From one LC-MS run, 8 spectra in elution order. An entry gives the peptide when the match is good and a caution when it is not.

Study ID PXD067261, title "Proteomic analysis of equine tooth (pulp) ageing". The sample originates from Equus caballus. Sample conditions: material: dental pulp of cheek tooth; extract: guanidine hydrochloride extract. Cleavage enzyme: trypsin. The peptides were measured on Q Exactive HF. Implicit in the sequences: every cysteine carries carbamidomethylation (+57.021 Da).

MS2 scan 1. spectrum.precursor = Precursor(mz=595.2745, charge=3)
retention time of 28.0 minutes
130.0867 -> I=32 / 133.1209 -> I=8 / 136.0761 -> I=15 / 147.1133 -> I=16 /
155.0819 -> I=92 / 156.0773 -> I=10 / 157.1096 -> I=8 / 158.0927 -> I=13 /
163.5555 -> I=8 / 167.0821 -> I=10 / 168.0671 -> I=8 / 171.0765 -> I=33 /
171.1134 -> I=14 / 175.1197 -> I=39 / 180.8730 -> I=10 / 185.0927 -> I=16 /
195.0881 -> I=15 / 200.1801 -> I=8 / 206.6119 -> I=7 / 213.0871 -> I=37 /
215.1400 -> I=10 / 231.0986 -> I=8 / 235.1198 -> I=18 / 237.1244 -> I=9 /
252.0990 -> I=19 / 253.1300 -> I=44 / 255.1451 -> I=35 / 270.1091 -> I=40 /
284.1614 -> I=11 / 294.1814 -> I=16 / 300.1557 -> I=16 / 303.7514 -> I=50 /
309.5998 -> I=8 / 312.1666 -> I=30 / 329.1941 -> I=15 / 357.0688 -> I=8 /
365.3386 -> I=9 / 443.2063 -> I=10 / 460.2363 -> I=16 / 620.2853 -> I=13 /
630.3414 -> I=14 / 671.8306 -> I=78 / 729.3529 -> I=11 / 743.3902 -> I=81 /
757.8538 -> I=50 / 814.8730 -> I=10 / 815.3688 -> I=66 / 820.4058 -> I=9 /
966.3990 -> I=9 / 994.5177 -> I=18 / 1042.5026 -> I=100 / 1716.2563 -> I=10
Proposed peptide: no confident match
Precursor neutral mass: 1782.802 Da

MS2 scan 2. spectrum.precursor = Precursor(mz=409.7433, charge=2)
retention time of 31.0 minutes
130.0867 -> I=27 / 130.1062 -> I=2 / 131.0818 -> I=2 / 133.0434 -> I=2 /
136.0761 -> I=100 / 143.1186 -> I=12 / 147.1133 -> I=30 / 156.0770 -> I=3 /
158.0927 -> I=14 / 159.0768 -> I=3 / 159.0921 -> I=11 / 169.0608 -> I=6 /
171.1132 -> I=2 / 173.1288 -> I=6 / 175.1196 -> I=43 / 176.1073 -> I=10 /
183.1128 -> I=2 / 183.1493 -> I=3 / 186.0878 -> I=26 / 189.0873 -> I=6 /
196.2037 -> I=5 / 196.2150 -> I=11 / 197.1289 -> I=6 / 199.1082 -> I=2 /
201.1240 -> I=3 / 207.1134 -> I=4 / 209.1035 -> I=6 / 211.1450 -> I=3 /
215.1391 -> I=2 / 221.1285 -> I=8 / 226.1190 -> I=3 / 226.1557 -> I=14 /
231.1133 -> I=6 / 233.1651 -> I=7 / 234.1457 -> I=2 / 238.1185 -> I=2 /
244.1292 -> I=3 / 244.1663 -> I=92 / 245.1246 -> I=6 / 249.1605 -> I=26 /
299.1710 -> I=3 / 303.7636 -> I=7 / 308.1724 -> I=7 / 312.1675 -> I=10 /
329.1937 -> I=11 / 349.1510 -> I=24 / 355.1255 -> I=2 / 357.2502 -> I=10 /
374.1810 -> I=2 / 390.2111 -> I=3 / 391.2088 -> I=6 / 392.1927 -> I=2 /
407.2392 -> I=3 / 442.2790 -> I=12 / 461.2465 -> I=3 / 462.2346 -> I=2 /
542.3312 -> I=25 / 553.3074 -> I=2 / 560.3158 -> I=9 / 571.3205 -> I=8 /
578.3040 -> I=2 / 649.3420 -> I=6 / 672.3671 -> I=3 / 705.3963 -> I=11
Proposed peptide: no reliable match
Precursor neutral mass: 817.472 Da

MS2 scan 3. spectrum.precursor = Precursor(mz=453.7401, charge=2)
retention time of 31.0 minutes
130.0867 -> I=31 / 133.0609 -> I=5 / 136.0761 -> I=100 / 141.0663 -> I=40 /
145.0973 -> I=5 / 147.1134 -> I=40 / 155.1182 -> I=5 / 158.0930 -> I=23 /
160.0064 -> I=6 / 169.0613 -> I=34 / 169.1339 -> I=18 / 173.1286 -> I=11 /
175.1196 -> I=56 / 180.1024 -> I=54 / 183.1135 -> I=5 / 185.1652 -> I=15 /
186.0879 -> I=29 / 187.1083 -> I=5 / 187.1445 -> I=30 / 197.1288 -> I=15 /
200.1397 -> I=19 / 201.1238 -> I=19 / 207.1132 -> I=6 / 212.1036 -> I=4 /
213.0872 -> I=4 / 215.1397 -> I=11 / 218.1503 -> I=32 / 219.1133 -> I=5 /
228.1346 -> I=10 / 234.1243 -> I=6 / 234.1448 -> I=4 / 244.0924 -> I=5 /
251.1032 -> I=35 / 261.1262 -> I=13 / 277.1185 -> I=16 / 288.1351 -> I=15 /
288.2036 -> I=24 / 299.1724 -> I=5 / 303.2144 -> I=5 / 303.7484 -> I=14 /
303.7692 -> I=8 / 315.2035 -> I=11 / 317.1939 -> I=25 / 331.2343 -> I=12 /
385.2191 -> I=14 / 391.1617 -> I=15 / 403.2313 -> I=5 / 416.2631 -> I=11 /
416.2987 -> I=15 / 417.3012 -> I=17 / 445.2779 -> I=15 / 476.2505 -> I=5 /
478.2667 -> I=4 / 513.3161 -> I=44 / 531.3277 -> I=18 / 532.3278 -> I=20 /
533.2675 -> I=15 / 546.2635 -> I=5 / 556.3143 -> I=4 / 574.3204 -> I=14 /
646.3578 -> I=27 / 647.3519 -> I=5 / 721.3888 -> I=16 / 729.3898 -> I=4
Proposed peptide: ANFENLAK, probable, 95%
Matched intensity: 28%; Backbone bonds with an ion: 6 of 7; Precursor neutral mass: 905.466 Da
Identified fragments: y(1) at 147.11, y(2) at 218.15, y(3) at 331.23, y(4) at 445.28, y(5) at 574.32, y(6) at 721.39, b(2) at 186.09, y(1)-17 at 130.09, y(2)-18 at 200.14, y(2)-17 at 201.12, y(5)-18 at 556.31, b(2)-17 at 169.06, a(2) at 158.09, NLA internal at 299.17, NFE internal at 391.16

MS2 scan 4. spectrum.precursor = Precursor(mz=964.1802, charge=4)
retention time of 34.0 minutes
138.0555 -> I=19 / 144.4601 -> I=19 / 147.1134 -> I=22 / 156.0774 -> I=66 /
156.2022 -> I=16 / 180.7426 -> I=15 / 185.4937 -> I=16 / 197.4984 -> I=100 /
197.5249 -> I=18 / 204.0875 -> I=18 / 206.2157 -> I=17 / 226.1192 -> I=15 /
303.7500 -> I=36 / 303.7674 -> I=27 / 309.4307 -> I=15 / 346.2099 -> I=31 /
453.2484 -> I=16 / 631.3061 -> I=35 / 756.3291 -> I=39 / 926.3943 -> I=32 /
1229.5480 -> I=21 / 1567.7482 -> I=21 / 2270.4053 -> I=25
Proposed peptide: unknown
Precursor neutral mass: 3852.692 Da

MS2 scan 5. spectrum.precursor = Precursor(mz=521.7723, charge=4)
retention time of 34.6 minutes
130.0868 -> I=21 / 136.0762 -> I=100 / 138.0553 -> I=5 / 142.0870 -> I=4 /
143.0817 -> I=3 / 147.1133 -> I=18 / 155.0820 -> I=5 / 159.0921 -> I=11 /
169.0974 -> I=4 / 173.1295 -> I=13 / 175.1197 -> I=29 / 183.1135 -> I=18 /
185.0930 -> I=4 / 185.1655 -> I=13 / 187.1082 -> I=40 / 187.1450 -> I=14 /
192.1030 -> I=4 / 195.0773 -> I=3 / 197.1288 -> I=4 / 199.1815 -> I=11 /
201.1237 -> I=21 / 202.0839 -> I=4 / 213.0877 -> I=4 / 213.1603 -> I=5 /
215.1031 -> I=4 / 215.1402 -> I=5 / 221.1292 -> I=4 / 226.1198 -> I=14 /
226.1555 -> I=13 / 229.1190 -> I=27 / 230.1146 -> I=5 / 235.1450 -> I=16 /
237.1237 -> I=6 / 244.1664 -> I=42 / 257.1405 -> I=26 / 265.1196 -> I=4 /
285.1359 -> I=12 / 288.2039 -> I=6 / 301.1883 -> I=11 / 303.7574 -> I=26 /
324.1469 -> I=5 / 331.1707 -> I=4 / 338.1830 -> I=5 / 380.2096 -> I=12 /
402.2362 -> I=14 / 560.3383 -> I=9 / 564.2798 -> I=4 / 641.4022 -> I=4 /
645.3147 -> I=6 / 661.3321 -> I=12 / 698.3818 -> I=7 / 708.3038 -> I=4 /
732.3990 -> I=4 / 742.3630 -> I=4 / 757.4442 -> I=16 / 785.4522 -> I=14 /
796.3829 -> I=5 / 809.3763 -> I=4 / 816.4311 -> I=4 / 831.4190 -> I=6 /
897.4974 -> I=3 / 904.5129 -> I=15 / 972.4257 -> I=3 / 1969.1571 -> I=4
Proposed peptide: LDVYTQWHQQPQSTKPK, probable, 85%
Matched intensity: 37%; Backbone bonds with an ion: 5 of 16; Precursor neutral mass: 2083.060 Da
Identified fragments: y(1) at 147.11, y(2) at 244.17, y(5) at 560.34, y(7) at 785.45, b(2) at 229.12, y(1)-17 at 130.09, y(2)-18 at 226.16, a(2) at 201.12, imm Y at 136.08, imm W at 159.09

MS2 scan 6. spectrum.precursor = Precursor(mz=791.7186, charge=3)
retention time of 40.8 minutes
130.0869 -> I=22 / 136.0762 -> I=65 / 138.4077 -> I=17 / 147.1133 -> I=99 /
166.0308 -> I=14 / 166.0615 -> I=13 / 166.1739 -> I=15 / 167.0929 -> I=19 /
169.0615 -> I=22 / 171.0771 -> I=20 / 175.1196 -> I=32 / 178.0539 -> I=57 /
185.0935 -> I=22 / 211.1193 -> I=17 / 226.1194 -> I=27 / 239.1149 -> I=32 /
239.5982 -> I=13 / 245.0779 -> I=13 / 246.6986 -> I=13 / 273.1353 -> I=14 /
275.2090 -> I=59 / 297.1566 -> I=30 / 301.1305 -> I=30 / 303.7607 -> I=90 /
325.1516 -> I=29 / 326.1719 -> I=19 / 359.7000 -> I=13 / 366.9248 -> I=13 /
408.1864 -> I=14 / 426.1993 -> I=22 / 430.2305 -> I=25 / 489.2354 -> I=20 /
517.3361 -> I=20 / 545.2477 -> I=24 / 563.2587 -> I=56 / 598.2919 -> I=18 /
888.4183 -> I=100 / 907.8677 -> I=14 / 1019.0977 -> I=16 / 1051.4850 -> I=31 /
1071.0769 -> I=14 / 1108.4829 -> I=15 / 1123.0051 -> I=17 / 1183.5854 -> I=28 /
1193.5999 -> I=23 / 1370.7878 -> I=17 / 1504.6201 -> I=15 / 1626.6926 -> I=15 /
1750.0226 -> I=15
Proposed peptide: no reliable match
Precursor neutral mass: 2372.134 Da

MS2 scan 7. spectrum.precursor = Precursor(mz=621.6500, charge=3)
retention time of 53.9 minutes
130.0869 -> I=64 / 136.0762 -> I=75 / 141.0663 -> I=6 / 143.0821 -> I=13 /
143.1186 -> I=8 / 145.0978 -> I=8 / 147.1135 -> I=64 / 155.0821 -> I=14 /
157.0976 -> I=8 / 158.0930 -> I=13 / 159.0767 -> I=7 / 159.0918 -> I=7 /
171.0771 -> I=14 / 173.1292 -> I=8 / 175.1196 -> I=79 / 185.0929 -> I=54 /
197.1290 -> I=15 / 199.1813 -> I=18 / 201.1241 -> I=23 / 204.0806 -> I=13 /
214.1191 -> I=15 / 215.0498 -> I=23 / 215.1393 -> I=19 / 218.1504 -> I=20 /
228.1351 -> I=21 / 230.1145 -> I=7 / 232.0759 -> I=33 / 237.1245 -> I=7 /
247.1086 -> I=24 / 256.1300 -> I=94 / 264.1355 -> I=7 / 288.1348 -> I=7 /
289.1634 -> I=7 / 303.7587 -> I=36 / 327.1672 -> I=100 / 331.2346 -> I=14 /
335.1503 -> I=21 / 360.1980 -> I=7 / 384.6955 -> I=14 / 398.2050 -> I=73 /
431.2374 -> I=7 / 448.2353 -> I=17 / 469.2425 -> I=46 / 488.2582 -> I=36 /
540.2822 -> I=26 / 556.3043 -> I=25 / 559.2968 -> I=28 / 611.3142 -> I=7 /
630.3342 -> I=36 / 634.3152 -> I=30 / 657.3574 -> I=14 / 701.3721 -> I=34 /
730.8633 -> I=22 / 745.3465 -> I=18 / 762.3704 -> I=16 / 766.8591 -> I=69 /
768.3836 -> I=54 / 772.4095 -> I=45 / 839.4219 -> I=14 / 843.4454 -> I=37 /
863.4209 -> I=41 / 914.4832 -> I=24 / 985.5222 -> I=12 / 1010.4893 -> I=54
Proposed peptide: QYYTLLNQAPDMLHR, uncertain, 55%
Precursor neutral mass: 1861.928 Da
Identified fragments: y(1) at 175.12, y(4) at 556.30, y(6) at 768.38, y(6)(2+) at 384.70, y(7) at 839.42, y(1)-17 at 158.09, y(5)-18(2+) at 327.17, a(2) at 264.14, imm Y at 136.08

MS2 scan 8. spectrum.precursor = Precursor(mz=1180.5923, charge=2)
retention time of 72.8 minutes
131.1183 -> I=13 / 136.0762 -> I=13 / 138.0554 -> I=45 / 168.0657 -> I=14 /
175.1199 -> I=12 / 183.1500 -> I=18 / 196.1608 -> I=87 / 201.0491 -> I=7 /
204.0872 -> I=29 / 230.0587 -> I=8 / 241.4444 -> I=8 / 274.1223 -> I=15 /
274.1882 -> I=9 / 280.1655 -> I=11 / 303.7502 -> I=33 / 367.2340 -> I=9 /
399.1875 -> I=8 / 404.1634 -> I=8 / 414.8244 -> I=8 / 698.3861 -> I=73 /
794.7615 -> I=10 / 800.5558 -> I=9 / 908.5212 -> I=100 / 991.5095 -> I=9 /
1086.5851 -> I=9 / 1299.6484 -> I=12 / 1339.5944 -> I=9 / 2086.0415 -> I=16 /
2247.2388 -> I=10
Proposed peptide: none found
Precursor neutral mass: 2359.170 Da